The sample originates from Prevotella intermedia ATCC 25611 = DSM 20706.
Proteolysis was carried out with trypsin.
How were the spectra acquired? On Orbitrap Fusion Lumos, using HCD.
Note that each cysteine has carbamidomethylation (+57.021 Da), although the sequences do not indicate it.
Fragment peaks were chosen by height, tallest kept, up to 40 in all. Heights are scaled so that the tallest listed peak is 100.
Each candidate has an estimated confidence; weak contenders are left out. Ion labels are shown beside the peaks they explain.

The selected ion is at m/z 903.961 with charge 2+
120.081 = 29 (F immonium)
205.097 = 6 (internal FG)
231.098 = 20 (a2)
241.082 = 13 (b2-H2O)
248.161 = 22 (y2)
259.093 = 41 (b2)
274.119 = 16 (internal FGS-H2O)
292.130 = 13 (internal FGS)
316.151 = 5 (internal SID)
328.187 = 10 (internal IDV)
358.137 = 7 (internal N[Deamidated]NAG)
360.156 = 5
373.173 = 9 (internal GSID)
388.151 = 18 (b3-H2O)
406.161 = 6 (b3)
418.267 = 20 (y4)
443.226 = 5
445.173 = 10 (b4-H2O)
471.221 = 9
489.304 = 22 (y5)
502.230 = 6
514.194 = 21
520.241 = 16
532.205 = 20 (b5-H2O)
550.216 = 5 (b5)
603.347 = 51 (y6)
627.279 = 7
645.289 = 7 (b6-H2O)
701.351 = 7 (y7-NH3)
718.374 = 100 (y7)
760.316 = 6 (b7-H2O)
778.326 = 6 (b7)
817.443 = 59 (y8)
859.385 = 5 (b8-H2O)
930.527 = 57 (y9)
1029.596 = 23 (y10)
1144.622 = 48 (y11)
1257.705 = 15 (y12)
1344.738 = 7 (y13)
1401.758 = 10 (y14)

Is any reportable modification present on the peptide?
Reportable modification: yes; deamidation on N11.

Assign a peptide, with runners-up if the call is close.
EEFGSIDVLVN[Deamidated]NAGITK, 90%; alternatively EEFGSIDVLVNN[Deamidated]AGITK, 5%

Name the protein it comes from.
3-oxoacyl-[acyl-carrier-protein] reductase (fabG, A0A2M8M3H7), residues 80 to 96.

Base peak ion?
Peak m/z 718.374 -> y7: the last 7 residues (NNAGITK), charge 1+.